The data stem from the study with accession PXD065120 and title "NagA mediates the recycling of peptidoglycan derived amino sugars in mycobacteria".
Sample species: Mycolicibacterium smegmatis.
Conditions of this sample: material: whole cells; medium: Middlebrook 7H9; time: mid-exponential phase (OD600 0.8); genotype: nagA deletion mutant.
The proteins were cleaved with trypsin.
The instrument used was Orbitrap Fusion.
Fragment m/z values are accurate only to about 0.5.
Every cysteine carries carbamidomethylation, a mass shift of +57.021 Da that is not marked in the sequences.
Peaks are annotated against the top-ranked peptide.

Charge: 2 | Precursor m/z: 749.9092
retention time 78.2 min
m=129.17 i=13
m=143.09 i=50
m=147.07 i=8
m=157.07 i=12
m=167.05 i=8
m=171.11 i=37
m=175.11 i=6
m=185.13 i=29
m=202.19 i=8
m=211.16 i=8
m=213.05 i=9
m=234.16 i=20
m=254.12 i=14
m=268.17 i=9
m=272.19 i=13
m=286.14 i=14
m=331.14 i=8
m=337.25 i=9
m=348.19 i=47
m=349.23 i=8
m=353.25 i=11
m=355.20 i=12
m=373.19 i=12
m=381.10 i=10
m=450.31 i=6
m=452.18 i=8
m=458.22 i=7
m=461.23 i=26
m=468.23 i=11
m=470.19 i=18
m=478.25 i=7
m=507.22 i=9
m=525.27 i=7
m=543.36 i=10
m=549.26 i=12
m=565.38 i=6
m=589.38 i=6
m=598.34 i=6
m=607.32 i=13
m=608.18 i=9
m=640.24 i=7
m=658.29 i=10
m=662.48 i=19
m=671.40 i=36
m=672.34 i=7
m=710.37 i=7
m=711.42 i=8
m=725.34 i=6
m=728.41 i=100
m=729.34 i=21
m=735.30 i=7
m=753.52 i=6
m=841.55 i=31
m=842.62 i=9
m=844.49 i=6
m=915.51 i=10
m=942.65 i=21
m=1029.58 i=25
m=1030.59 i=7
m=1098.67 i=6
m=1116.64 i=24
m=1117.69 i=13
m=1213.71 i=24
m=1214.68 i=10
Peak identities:
129.17 y1-H2O
143.09 a2
147.07 y1
171.11 b2
234.16 y2
268.17 b3-H2O
286.14 b3
331.14 y3-NH3
348.19 y3
355.20 a4
452.18 b5-H2O
461.23 y4
470.19 b5
598.34 y12-H2O²⁺
607.32 y12²⁺
640.24 b7-H2O
658.29 b7
671.40 y6
672.34 y6 isotope
710.37 y7-H2O
711.42 y7-NH3
728.41 y7
729.34 y7 isotope
753.52 b8-H2O
841.55 y8
842.62 y8 isotope
942.65 y9
1029.58 y10
1030.59 y10 isotope
1098.67 y11-H2O
1116.64 y11
1117.69 y11 isotope
1213.71 y12
1214.68 y12 isotope
Match: GLDPSSTLGPLINSK
Probability correct: 0.99
Elemental formula: C65H111N17O23
Calculated monoisotopic mass: 1497.8039 Da
Error: -0.0 ppm
Bond coverage: 12 of 14
Protein: Succinate semialdehyde dehydrogenase (MSMEI_5386, I7G7Z8)
Residues: 321-335
Taxon: Mycolicibacterium smegmatis
Measured neutral mass: 1497.804 Da